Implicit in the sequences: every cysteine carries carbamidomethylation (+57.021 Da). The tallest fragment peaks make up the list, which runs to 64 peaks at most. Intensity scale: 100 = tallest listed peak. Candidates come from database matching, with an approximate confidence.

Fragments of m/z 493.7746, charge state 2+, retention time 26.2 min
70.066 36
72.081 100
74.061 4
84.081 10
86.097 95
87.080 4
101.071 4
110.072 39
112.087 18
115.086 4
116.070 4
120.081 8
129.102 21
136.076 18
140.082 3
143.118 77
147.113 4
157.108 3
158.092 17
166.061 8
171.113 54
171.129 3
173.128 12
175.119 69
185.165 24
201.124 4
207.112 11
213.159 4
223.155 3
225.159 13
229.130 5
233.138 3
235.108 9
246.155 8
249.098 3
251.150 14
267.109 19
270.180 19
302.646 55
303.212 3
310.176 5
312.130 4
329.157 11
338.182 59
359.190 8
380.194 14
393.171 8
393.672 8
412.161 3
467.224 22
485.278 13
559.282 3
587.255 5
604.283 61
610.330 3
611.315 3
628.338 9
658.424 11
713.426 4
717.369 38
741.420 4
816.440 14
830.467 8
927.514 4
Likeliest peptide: GLVIHEYR - very high, 99%
Modified residues: none | Calculated mass: 985.5345 Da | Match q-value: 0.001
Peak assignments: Imm-V = 72.08, Imm-L/I = 86.10, a2 = 143.12, y1 = 175.12, y4 = 604.28, y2 = 338.18, y4^2 = 302.65, b2 = 171.11, Imm-H = 110.07, y5 = 717.37, LV-28 internal = 185.17, y3 = 467.22, b3 = 270.18, HE internal = 267.11, Imm-R-17 = 112.09, Imm-Y = 136.08, y1-17 = 158.09, y6 = 816.44, IH internal = 251.15, IHE internal = 380.19, y5^2 = 359.19, y4-17 = 587.26, LV internal = 213.16, HE-18 internal = 249.10, y1-18 = 157.11, IH-28 internal = 223.16

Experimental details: Material from Hyphomicrobium sp. MC8b was analysed. Sample details: strain: MC8b; material: cells; medium: mineral minimal medium; time: exponential phase; genome: PRJEB40967. Enzyme used for proteolysis: trypsin. The instrument in this experiment was Q Exactive HF.